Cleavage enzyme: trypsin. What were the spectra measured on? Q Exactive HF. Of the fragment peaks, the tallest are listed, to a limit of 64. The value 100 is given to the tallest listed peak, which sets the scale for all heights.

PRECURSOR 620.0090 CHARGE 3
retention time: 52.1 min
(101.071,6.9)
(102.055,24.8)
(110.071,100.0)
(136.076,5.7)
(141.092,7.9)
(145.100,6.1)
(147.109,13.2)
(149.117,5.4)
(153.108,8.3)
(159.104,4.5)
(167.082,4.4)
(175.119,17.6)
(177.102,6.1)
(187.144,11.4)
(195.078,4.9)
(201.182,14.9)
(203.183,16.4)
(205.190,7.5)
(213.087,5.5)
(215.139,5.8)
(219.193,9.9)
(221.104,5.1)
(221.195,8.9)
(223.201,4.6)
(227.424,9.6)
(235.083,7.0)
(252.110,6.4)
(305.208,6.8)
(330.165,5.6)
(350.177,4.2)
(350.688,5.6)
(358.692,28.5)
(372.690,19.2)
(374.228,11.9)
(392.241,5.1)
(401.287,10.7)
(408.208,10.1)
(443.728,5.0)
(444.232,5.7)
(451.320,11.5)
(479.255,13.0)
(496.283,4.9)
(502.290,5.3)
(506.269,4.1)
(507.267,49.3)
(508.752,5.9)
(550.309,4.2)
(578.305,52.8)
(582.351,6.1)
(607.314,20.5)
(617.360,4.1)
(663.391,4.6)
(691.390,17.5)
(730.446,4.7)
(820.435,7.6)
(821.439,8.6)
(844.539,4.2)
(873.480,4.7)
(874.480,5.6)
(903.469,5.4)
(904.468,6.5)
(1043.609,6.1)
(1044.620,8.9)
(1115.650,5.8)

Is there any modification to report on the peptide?
Yes. The peptide carries the following: an iTRAQ 8-plex tag on the N-terminus and propionamide on C1.

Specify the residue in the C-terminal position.
Residue: arginine (R).

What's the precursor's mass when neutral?
A neutral mass of 1857.005 Da follows from (m/z − 1.00728) × 3.

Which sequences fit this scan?
[iTRAQ8plex]-C[Propionamide]QHAAEIITDLLR
Conf.: very likely
Not ruled out: none close

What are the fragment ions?
175.119	y1
401.287	y3
617.360	y5
730.446	y6
1043.609	y9
479.255	b1
607.314	b2
372.690	b3 2+
408.208	b4 2+
443.728	b5 2+
330.165	int. ITD
101.071	Q immonium
102.055	E immonium
110.071	H immonium

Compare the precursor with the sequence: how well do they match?
Calculated m/z 620.0101 implies an error of -1.8 ppm.